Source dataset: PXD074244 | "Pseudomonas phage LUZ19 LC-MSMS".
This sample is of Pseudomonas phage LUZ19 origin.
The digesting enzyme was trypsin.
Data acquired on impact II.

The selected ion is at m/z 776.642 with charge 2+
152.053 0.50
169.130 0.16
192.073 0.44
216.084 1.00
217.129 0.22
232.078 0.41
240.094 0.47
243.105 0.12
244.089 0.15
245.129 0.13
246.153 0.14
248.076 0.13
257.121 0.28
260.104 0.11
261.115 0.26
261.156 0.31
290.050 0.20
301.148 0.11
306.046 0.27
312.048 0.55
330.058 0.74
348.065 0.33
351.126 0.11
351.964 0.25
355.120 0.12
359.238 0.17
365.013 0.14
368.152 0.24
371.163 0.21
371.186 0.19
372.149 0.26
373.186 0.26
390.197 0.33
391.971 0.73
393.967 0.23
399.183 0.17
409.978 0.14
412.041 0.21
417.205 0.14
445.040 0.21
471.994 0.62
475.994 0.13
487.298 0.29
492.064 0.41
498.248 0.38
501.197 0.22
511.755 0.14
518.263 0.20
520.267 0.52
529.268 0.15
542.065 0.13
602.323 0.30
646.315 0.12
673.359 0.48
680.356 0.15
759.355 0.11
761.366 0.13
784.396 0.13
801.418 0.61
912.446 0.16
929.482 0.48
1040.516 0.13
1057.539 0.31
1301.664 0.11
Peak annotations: no assignments
Best candidate: not identified